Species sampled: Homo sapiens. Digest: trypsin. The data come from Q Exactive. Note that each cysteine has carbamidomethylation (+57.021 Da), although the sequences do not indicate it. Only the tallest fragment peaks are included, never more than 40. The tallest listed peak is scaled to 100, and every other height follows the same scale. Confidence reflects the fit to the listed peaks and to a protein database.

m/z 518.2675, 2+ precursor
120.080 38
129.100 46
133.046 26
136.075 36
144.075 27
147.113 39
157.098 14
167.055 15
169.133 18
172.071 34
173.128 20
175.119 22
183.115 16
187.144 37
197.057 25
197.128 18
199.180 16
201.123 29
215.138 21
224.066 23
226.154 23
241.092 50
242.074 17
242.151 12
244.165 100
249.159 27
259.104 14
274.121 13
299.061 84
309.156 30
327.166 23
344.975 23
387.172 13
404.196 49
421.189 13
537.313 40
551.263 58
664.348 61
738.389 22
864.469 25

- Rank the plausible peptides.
  [Carbamyl]-QSLLFCPK, 90%

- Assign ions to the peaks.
  120.080 -> immonium F | 144.075 -> a1 | 147.113 -> y1 | 172.071 -> b1 | 173.128 -> internal SL-CO | 201.123 -> internal SL | 226.154 -> y2-H2O | 241.092 -> b2-H2O | 242.074 -> b2-NH3 | 244.165 -> y2 | 259.104 -> b2 | 387.172 -> y3-NH3 | 404.196 -> y3 | 421.189 -> internal LFC | 551.263 -> y4 | 664.348 -> y5 | 864.469 -> y7